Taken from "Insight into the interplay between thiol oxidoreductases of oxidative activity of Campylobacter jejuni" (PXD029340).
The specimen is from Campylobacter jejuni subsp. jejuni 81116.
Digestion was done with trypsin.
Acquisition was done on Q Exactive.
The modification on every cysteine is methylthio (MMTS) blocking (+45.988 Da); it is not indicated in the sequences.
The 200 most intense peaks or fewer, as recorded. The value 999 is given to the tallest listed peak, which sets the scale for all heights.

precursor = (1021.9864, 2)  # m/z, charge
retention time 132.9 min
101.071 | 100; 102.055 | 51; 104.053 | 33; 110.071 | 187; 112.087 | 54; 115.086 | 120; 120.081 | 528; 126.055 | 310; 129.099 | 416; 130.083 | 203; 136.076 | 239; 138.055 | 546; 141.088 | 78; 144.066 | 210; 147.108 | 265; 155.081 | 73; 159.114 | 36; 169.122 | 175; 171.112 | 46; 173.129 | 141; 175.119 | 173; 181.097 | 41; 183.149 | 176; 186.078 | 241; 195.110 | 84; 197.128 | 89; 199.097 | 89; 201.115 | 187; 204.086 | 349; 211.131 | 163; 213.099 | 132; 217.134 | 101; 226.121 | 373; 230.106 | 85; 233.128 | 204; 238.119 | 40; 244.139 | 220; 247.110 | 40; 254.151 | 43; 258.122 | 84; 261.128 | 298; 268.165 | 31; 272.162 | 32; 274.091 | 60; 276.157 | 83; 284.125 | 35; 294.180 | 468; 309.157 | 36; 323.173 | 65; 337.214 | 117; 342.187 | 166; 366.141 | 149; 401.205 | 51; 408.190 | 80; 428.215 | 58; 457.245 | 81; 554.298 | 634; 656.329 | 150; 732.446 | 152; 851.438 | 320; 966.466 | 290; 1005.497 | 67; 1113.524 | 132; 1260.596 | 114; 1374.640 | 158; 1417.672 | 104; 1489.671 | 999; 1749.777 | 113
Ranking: {"ANRPSPLDDFFNDPYFK": "near certain, 99%"}
Mods: none
Elemental formula: C95H131N23O28
Precursor mass error: +2.4 ppm
Intensity explained: 37%
Neutral mass: 2041.958 Da
Residues whose order the peaks leave open: A1-R3, P4-D8, F16-K17
Ions assigned:
- y2, 294.180
- y3, 457.245
- y4, 554.298
- b3, 342.187
- b8, 851.438
- b9, 966.466
- b10, 1113.524
- b11, 1260.596
- b12, 1374.640
- b13, 1489.671
- b15, 1749.777
- int. PYF, 408.190
- R-NH3 immonium, 112.087
- F immonium, 120.081
- Y immonium, 136.076